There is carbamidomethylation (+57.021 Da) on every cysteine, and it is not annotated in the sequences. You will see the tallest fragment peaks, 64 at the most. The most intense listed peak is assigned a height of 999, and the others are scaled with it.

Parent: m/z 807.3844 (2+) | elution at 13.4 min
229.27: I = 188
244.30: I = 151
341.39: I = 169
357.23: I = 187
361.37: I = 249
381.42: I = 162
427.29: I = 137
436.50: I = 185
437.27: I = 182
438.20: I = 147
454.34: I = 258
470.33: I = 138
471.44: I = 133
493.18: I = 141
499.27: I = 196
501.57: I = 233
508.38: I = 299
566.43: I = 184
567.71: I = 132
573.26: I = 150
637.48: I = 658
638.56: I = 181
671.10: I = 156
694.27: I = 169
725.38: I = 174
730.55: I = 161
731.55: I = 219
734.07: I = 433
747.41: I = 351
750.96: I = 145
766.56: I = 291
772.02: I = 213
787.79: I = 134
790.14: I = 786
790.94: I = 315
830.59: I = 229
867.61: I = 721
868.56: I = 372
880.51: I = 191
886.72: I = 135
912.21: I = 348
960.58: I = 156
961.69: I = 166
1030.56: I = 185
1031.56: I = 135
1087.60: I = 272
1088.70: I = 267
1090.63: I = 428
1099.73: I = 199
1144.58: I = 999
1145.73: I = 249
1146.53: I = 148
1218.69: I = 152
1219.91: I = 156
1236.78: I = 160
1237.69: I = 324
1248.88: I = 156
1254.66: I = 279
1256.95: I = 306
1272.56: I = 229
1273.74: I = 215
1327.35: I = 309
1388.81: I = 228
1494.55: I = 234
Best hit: INNQGGYTEEFSVR
Estimated confidence: near certain
Error: +3.8 ppm
Backbone bonds with an ion: 10 of 13
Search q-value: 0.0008
Precursor neutral mass: 1612.754 Da
Labelled peaks: 361.37 = y3; 508.38 = y4; 637.48 = y5; 766.56 = y6; 867.61 = y7; 1030.56 = y8; 1087.60 = y9; 1144.58 = y10; 1272.56 = y11; 750.96 = y13 2+; 470.33 = b4; 747.41 = b7; 1254.66 = y11-H2O; 566.43 = b6-H2O; 730.55 = b7-NH3; 830.59 = b8-H2O; 960.58 = b9-NH3; 499.27 = a5; 638.56 = y5 iso1; 868.56 = y7 iso1; 1031.56 = y8 iso1; 1145.73 = y10 iso1; 1273.74 = y11 iso1

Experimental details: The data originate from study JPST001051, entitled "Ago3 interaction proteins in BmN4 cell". The sample was obtained from Bombyx mori. The sample: strain: BmN4; material: cell lysate; extract: anti-Ago3 immunoprecipitate. Protein digestion was performed with trypsin. The peptide ions were fragmented by CID; the mass spectrometer was LTQ Orbitrap Velos. Fragment masses are of low resolution, good to about 0.5 m/z.